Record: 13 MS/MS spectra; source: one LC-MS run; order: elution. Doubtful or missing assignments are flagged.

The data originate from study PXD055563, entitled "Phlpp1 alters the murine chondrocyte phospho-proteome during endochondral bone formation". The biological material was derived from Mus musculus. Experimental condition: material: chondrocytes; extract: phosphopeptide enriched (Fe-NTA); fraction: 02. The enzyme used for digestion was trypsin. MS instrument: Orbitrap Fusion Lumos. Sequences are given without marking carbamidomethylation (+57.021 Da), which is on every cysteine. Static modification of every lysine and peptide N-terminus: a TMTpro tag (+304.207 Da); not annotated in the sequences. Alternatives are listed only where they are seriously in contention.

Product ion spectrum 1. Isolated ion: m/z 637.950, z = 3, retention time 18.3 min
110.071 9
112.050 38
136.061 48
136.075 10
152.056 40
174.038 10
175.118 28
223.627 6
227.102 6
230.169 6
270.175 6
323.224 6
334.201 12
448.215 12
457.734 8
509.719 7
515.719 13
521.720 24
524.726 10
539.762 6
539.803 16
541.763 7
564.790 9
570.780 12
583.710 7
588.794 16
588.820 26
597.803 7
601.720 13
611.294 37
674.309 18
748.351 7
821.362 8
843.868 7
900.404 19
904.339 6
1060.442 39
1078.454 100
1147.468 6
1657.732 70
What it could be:
- RHS[+79.9663]CSPEPEEGSR (confidence 90%)
Fragment assignments:
| m/z | ion |
|---|---|
| 175.118 | y1 |
| 448.215 | y4 |
| 674.309 | y6 |
| 900.404 | y8 |
| 1147.468 | y10 |
| 748.351 | b3-NH3 |
| 334.201 | b3-H3PO4++ |
| 457.734 | b5-H3PO4++ |
| 570.780 | b7-H3PO4++ |
| 110.071 | Imm-H |

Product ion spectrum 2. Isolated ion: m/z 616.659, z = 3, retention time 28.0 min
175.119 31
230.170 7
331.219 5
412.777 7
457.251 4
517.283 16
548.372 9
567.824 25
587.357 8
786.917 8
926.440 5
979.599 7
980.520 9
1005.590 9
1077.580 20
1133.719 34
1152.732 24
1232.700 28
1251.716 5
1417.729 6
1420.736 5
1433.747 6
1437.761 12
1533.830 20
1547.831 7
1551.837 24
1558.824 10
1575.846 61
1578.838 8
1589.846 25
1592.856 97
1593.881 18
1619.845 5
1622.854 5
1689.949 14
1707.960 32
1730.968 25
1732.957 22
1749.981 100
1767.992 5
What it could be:
- SKPAGS[+79.9663]DGERR (confidence 85%)
- another sequence or form (confidence 15%)
Fragment assignments:
| m/z | ion |
|---|---|
| 175.119 | y1 |
| 331.219 | y2 |
| 517.283 | y4 |
| 412.777 | b2++ |
| 926.440 | y9-H3PO4 |
| 1575.846 | b10-H3PO4 |

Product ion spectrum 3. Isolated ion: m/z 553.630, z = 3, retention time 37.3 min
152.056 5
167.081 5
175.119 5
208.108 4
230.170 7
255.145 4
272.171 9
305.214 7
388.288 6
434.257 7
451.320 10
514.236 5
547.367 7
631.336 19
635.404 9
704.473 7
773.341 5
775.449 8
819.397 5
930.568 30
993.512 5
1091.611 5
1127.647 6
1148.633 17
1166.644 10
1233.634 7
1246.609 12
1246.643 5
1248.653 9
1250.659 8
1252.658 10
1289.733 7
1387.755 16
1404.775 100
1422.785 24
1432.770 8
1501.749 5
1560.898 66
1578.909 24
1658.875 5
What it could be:
- EQS[+79.9663]PEKPR (confidence 99%)
Fragment assignments:
| m/z | ion |
|---|---|
| 175.119 | y1 |
| 272.171 | y2 |
| 704.473 | y3 |
| 930.568 | y5 |
| 434.257 | b1 |
| 255.145 | y2-NH3 |
| 1127.647 | y7-H3PO4 |
| 631.336 | b3-H3PO4 |
| 1289.733 | b6-H3PO4 |
| 1658.875 | parent |
| 305.214 | tag ion |

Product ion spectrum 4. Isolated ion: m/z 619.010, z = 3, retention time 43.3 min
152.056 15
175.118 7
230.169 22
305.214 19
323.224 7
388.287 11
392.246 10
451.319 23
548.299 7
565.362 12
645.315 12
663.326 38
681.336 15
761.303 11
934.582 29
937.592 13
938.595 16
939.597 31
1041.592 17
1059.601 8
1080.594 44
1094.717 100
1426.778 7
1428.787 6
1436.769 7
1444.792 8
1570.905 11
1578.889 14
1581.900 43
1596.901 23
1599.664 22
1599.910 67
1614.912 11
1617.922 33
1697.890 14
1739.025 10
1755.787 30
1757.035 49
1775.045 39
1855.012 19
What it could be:
- SS[+79.9663]SDPKGGK (confidence 55%)
- SSS[+79.9663]DPKGGK (confidence 40%)
Positional isomers that this scan does not fully resolve.
Fragment assignments under the best match:
| m/z | ion |
|---|---|
| 451.319 | y1 |
| 565.362 | y3 |
| 1094.717 | y5 |
| 392.246 | b1 |
| 761.303 | b4 |
| 548.299 | b3-H3PO4 |
| 663.326 | b4-H3PO4 |
| 1855.012 | parent |
| 305.214 | tag ion |

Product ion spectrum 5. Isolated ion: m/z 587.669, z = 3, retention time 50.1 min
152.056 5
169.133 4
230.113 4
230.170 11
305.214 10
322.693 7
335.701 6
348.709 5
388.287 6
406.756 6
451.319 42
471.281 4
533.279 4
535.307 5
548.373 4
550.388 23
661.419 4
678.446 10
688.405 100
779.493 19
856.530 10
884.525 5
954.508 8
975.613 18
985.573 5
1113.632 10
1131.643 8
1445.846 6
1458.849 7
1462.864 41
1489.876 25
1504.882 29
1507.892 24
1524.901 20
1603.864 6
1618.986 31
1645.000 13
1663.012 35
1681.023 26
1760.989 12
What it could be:
- RGTS[+79.9663]PVTQVK (confidence 95%)
Fragment assignments:
| m/z | ion |
|---|---|
| 451.319 | y1 |
| 550.388 | y2 |
| 678.446 | y3 |
| 779.493 | y4 |
| 975.613 | y6 |
| 661.419 | y3-NH3 |
| 688.405 | b4-H3PO4 |
| 884.525 | b6-H3PO4 |
| 985.573 | b7-H3PO4 |
| 1113.632 | b8-H3PO4 |
| 1760.989 | parent |
| 305.214 | tag ion |

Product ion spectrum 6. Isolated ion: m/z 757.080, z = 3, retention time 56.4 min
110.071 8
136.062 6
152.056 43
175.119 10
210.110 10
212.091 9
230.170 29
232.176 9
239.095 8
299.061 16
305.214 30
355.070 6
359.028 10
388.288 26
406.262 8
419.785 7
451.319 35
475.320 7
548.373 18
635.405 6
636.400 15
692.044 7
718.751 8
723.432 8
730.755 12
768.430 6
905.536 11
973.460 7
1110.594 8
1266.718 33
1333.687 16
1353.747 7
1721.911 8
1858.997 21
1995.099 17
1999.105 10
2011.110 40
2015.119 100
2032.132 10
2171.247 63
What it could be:
- TKPSEDS[+79.9663]LSGQK (confidence 55%)
- TKPSEDSLS[+79.9663]GQK (confidence 45%)
Positional isomers that this scan does not fully resolve.
Fragment assignments under the best match:
| m/z | ion |
|---|---|
| 451.319 | y1 |
| 636.400 | y3 |
| 723.432 | y4 |
| 406.262 | b1 |
| 419.785 | b2++ |
| 1266.718 | b6 |
| 905.536 | y6-H3PO4 |
| 1333.687 | y10-H3PO4 |
| 768.430 | b9-H3PO4++ |
| 305.214 | tag ion |

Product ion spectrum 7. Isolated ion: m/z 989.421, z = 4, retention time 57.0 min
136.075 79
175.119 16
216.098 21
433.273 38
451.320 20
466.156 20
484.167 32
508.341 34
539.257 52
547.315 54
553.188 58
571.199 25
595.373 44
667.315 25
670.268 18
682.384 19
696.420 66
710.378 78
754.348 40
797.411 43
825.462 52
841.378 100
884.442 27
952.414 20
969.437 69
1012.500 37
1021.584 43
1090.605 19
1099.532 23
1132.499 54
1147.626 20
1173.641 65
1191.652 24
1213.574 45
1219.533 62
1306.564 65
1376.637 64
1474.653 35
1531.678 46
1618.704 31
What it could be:
- QGGYSSQSNYSS[+79.9663]PGSSQSYSGPASSYQSSQGGYSR (confidence 60%)
- QGGYSSQSNYSSPGSSQS[+79.9663]YSGPASSYQSSQGGYSR (confidence 10%)
- QGGYSSQSNYS[+79.9663]SPGSSQSYSGPASSYQSSQGGYSR (confidence 10%)
- QGGYSSQSNYSSPGSS[+79.9663]QSYSGPASSYQSSQGGYSR (confidence 10%)
Positional isomers that this scan does not fully resolve.
Fragment assignments under the best match:
| m/z | ion |
|---|---|
| 175.119 | y1 |
| 539.257 | y5 |
| 667.315 | y6 |
| 754.348 | y7 |
| 841.378 | y8 |
| 969.437 | y9 |
| 1132.499 | y10 |
| 1219.533 | y11 |
| 1306.564 | y12 |
| 1474.653 | y14 |
| 1531.678 | y15 |
| 1618.704 | y16 |
| 433.273 | b1 |
| 547.315 | b3 |
| 710.378 | b4 |
| 797.411 | b5 |
| 884.442 | b6 |
| 1012.500 | b7 |
| 1099.532 | b8 |
| 1213.574 | b9 |
| 1376.637 | b10 |
| 952.414 | y9-NH3 |
| 682.384 | a4 |
| 216.098 | int SQ |
| 136.075 | Imm-Y |

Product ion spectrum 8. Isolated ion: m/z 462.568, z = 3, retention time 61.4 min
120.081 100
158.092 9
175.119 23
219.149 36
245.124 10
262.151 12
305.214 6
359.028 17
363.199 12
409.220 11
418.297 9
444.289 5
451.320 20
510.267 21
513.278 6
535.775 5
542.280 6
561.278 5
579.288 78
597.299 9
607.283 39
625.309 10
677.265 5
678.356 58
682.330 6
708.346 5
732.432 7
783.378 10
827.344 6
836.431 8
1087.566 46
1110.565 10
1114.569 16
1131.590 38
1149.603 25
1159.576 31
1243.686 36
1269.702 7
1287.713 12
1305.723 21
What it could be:
- RTTS[+79.9663]FFSR (confidence 85%)
- RTT[+79.9663]SFFSR (confidence 10%)
- RT[+79.9663]TSFFSR (confidence 5%)
Positional isomers that this scan does not fully resolve.
Fragment assignments under the best match:
| m/z | ion |
|---|---|
| 175.119 | y1 |
| 262.151 | y2 |
| 409.220 | y3 |
| 158.092 | y1-NH3 |
| 245.124 | y2-NH3 |
| 625.309 | y5-H3PO4 |
| 732.432 | b4-H3PO4 |
| 597.299 | b7-H2O++ |
| 120.081 | Imm-F |
| 305.214 | tag ion |

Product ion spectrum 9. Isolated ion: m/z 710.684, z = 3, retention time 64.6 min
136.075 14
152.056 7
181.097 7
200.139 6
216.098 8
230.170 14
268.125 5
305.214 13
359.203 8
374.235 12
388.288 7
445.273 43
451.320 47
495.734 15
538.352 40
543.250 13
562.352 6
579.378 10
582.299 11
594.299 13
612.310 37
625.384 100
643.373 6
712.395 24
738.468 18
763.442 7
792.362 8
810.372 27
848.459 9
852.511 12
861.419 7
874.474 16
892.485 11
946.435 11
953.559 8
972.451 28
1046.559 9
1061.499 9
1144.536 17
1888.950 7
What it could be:
- S[+79.9663]APTS[+79.9663]PTATNISSK (confidence 98%)
Fragment assignments:
| m/z | ion |
|---|---|
| 451.320 | y1 |
| 538.352 | y2 |
| 625.384 | y3 |
| 738.468 | y4 |
| 852.511 | y5 |
| 953.559 | y6 |
| 543.250 | b2 |
| 445.273 | b2-H3PO4 |
| 643.373 | b4-H3PO4 |
| 810.372 | b5-H3PO4 |
| 612.310 | a3 |
| 216.098 | int TN |
| 305.214 | tag ion |

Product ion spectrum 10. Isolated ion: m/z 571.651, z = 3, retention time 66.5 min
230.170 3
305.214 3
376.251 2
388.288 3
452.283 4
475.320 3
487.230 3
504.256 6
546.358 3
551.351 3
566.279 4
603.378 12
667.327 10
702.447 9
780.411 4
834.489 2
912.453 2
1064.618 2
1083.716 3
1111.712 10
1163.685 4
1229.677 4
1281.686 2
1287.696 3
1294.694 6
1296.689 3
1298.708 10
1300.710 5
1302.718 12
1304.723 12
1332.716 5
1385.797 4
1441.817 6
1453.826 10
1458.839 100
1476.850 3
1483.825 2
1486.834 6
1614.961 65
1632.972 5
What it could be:
- FVQKPYS[+79.9663]R (confidence 90%)
Fragment assignments:
| m/z | ion |
|---|---|
| 452.283 | b1 |
| 551.351 | b2 |
| 1111.712 | b4 |
| 504.256 | y4-H3PO4 |
| 1064.618 | y6-H3PO4 |
| 1163.685 | y7-H3PO4 |
| 1083.716 | a4 |
| 305.214 | tag ion |

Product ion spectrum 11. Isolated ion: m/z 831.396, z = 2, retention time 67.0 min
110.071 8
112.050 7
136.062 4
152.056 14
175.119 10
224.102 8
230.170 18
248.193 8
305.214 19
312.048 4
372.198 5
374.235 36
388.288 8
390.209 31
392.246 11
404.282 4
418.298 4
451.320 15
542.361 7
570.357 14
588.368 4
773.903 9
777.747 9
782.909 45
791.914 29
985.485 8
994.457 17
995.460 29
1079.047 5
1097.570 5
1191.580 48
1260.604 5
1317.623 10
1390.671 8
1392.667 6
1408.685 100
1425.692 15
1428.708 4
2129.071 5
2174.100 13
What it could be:
- S[+79.9663]PVPSAFSDQSR (confidence 85%)
- another sequence or form (confidence 15%)
Fragment assignments:
| m/z | ion |
|---|---|
| 175.119 | y1 |
| 390.209 | y3 |
| 994.457 | y9 |
| 372.198 | y3-H2O |
| 570.357 | b3-H3PO4 |
| 305.214 | tag ion |

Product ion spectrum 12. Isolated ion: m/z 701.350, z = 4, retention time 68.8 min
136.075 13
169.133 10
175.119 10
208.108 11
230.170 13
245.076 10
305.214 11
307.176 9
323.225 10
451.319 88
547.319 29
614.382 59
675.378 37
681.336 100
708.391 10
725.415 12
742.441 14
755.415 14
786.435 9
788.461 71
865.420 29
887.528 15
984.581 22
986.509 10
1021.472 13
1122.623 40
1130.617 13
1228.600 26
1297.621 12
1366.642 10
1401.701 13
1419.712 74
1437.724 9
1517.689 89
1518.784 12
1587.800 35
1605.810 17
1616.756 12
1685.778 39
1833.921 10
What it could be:
- RTGSNIS[+79.9663]GASSDVSLDEQYK (confidence 65%)
- RTGS[+79.9663]NISGASSDVSLDEQYK (confidence 20%)
- another sequence or form (confidence 15%)
Positional isomers that this scan does not fully resolve.
Fragment assignments under the best match:
| m/z | ion |
|---|---|
| 451.319 | y1 |
| 614.382 | y2 |
| 742.441 | y3 |
| 986.509 | y5 |
| 1228.600 | b9 |
| 1517.689 | b12 |
| 1616.756 | b13 |
| 725.415 | y3-NH3 |
| 1130.617 | b9-H3PO4 |
| 1297.621 | b10-H2O |
| 1419.712 | b12-H3PO4 |
| 1518.784 | b13-H3PO4 |
| 1605.810 | b14-H3PO4 |
| 1685.778 | b14-H2O |
| 1833.921 | b16-H3PO4 |
| 245.076 | int DE |
| 136.075 | Imm-Y |
| 305.214 | tag ion |

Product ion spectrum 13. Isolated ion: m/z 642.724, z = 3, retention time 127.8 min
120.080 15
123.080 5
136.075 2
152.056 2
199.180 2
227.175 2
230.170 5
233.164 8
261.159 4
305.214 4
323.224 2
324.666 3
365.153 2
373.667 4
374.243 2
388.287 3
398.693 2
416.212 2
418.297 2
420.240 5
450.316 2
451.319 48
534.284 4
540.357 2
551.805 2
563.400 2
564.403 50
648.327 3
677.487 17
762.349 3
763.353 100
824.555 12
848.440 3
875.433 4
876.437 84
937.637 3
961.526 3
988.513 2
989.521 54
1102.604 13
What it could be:
- DNNDLLLFILK (confidence 99%)
Fragment assignments:
| m/z | ion |
|---|---|
| 451.319 | y1 |
| 564.403 | y2 |
| 677.487 | y3 |
| 824.555 | y4 |
| 937.637 | y5 |
| 420.240 | b1 |
| 534.284 | b2 |
| 648.327 | b3 |
| 763.353 | b4 |
| 876.437 | b5 |
| 989.521 | b6 |
| 1102.604 | b7 |
| 848.440 | a5 |
| 961.526 | a6 |
| 199.180 | int LL-CO |
| 227.175 | int LL |
| 233.164 | int LF-CO |
| 261.159 | int LF |
| 374.243 | int LLF |
| 120.080 | Imm-F |
| 305.214 | tag ion |